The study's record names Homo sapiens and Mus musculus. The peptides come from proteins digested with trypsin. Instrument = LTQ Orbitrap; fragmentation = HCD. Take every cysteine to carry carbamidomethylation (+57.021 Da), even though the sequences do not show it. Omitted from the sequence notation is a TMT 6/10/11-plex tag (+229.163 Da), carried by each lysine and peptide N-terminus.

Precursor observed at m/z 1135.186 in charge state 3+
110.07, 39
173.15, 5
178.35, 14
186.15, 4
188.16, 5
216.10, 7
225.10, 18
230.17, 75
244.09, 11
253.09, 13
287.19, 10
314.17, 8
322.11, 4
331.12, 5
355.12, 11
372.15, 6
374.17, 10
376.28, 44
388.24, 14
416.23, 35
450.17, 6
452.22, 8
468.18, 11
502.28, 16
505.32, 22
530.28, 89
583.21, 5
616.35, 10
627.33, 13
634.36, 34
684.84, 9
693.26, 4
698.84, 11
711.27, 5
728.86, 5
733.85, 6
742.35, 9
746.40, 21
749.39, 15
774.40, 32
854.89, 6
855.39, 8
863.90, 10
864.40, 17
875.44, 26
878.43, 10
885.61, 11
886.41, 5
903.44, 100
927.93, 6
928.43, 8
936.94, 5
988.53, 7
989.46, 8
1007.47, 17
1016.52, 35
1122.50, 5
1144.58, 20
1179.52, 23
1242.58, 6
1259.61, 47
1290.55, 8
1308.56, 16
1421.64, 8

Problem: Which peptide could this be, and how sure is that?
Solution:
  GENPFEIQDHSQDQQIEGDEEDEEK, 0.99

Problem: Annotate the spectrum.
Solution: 110.07 -> immonium H, 216.10 -> int(SQ), 225.10 -> int(HS), 230.17 -> intact tag, 244.09 -> int(EN), 253.09 -> int(DH), 287.19 -> b1, 331.12 -> int(SQD), 372.15 -> int(QDQ), 374.17 -> int(PFE), 376.28 -> y1, 388.24 -> a2, 416.23 -> b2, 468.18 -> int(QDHS), 502.28 -> a3, 505.32 -> y2, 530.28 -> b3, 616.35 -> y3-18, 627.33 -> b4, 634.36 -> y3, 698.84 -> b10(2+), 742.35 -> b11(2+), 746.40 -> a5, 749.39 -> y4, 774.40 -> b5, 854.89 -> b13-18(2+), 855.39 -> b13-17(2+), 863.90 -> b13(2+), 864.40 -> b13(2+) M+1, 875.44 -> a6, 878.43 -> y5, 886.41 -> b6-17, 903.44 -> b6, 927.93 -> b14(2+), 928.43 -> b14(2+) M+1, 988.53 -> a7, 989.46 -> y6-18, 1007.47 -> y6, 1016.52 -> b7, 1122.50 -> y7, 1144.58 -> b8, 1179.52 -> y8, 1242.58 -> b9-17, 1259.61 -> b9, 1290.55 -> y9-18, 1308.56 -> y9, 1421.64 -> y10

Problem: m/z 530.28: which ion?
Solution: The ion observed at m/z 530.28 is b3. It represents the first 3 residues (GEN), charge 1+.

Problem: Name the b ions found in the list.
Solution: b1, b2, b3, b4, b5, b6, b7, b8, b9, b10, b11, b13 and b14.